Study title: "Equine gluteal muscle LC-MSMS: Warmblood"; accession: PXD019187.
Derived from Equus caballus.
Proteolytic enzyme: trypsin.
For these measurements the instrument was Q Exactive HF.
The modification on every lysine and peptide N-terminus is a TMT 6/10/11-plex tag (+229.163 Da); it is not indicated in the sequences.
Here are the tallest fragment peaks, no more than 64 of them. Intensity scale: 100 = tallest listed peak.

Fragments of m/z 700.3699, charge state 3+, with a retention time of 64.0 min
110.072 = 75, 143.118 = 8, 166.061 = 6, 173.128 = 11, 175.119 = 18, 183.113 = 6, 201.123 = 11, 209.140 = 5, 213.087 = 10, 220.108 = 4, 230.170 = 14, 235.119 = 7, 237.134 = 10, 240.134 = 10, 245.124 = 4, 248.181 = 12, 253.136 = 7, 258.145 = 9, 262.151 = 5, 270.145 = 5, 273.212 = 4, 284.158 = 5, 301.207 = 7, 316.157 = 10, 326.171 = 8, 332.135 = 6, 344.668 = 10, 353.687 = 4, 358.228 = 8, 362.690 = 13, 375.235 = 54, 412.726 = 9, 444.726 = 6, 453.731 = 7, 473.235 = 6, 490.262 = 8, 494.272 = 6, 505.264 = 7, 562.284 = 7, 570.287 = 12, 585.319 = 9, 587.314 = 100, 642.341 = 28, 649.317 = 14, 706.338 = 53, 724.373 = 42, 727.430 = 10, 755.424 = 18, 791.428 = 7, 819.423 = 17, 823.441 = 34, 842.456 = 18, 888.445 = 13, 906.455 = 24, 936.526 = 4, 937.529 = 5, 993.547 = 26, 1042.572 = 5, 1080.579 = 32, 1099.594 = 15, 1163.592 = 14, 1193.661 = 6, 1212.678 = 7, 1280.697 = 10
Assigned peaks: 175.119 y1 +R | 262.151 y2 +S | 375.235 y3 +L | 490.262 y4 +D | 587.314 y5 +P | 724.373 y6 +H | 362.690 y6++ | 823.441 y7 +V | 936.526 y8 +I | 993.547 y9 +G | 1080.579 y10 +S | 1193.661 y11 +L | 1280.697 y12 +S | 301.207 b1 +A | 358.228 b2 +G | 505.264 b3 +M[Oxidation] | 562.284 b4 +G | 649.317 b5 +S | 706.338 b6 +G | 819.423 b7 +L | 906.455 b8 +S | 1163.592 b11 +LSG | 245.124 y2-NH3 | 473.235 y4-NH3 | 570.287 y5-NH3 | 353.687 y6-H2O++ | 585.319 b5-CH4SO | 642.341 b6-CH4SO | 755.424 b7-CH4SO | 842.456 b8-CH4SO | 888.445 b8-H2O | 1042.572 b10-CH4SO | 1099.594 b11-CH4SO | 1212.678 b12-CH4SO | 273.212 a1 | 791.428 a7 | 173.128 LS-CO internal | 183.113 LS-H2O internal | 201.123 LS internal | 209.140 VH-CO internal | 213.087 PD internal | 235.119 HP internal | 237.134 VH internal | 240.134 SGL-H2O internal | 258.145 SGL internal | 326.171 PDL internal | 110.072 immonium H | 230.170 cleaved tag | 937.529 y8 isotope
Best hit: AGM[Oxidation]GSGLSLSGIVHPDLSR (confident, 99%)
PTMs: oxidation on M3
Mass error: -7.9 ppm
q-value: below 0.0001
Protein: Very long-chain specific acyl-CoA dehydrogenase, mitochondrial (ACADVL, A0A3Q2H2J1)
Protein positions: 601-619
Protein's organism: Equus caballus
Order not shown by the fragments: none